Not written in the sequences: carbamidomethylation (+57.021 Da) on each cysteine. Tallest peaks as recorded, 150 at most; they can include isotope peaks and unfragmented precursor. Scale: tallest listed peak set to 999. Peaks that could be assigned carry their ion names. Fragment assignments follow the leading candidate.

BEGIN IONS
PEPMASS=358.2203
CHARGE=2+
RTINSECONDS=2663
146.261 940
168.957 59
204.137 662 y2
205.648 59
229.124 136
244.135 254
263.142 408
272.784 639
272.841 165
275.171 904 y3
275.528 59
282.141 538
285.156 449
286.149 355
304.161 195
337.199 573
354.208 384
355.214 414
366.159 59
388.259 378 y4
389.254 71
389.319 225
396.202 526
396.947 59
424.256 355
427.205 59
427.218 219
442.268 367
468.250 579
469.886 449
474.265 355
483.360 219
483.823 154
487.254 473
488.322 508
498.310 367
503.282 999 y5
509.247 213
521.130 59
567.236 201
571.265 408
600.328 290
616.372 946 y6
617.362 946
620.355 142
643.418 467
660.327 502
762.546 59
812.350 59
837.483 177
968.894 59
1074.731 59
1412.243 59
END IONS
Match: VLDLAGK
Confidence in the match: 99%
Alternatives: n/a
Molecular formula: C32H58N8O10
Theoretical neutral mass: 714.4276 Da
Precursor mass error: -2.2 ppm
Matched intensity: 21%
Backbone bonds with an ion: 5 of 6
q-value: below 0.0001
Taxon: Schizosaccharomyces pombe
Measured neutral mass: 714.426 Da
Residues the ladder does not order: G6-K7

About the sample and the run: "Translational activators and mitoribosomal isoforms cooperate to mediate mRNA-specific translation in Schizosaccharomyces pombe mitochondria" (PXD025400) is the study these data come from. This one is from Schizosaccharomyces pombe 927. The sample was digested using trypsin. MS used: timsTOF Pro.